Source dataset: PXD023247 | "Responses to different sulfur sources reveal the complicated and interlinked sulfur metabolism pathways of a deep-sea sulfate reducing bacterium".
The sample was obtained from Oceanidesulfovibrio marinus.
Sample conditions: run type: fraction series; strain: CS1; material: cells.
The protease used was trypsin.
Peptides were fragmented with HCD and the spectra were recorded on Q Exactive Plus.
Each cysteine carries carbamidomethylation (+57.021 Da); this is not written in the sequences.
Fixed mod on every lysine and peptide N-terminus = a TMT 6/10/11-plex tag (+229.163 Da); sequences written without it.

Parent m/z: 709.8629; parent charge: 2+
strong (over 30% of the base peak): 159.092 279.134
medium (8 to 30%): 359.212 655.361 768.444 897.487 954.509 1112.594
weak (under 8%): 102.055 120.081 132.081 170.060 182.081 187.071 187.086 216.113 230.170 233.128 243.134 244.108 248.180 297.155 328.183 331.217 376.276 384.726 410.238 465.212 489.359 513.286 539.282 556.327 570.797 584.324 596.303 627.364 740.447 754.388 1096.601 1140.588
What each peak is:
mz,ion
182.08,y(1)
279.13,y(2)
465.21,y(3)
359.21,b(1)
513.29,b(3)
584.32,b(4)
655.36,b(5)
768.44,b(6)
897.49,b(7)
954.51,b(8)
1140.59,b(9)
331.22,a(1)
556.33,a(4)
627.36,a(5)
740.45,a(6)
1112.59,a(9)
187.07,int. EG
216.11,int. GW-28
243.13,int. IE
244.11,int. GW
297.16,int. PGAA
410.24,int. PGAAI
539.28,int. PGAAIE
102.06,immonium E
159.09,immonium W
230.17,intact tag
Ranked matches:
1) EPGAAIEGWPY: 0.99
PTMs: only the fixed ones; Formula: C64[13C]4H96N13[15N]O19; Precursor mass error: +2.2 ppm; Matched intensity: 90%; Cleavages seen: 9 of 10; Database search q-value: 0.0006; Precursor neutral mass: 1417.711 Da